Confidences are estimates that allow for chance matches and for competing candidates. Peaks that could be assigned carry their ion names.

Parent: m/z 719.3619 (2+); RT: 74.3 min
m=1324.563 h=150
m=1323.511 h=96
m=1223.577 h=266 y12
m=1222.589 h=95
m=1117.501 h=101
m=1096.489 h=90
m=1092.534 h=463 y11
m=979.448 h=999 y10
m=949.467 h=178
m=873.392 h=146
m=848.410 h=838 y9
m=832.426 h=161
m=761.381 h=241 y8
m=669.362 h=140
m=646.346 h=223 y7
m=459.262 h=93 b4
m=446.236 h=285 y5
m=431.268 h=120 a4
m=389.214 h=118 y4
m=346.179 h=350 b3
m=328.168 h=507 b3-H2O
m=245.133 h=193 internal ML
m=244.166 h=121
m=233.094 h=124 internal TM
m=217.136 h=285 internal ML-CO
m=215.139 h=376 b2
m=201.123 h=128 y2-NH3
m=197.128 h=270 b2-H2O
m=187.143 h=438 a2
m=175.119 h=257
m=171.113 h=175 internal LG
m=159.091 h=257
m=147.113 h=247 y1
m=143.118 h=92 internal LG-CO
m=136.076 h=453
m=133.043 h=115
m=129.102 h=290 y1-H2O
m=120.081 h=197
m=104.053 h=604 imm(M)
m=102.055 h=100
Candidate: LTMLMSDSLGGNAK
Estimated probability: 0.90
Formula: C59H104N16O21S2; Matched intensity: 74%; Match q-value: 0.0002; From protein: Kinesin-like calmodulin-binding protein (AXG93_4225s1170, A0A176WSK4); Position in protein: 1355-1368; Species: Marchantia polymorpha; Residues whose order the peaks leave open: L1-T2, S8-L9, G11-A13

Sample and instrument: Source organism: Marchantia polymorpha. Thalli with rhizoids ground, urea/DTT extraction, chloroform-methanol precipitation, trypsin digest; pooled library SCX StageTip fractionation; EASY-nLC 1200 C18 nanoLC, Q Exactive Plus, data-dependent Top15 HCD. The sample: run type: fraction series; material: thallus with rhizoids; pooled conditions: Tak-1, Tak-2, Mpfer-1, Mpmri-1; extract: strong cation exchange fractionation; fraction: SCX fraction 6. Protease: trypsin. Mass spectrometer Q Exactive Plus, fragmentation HCD.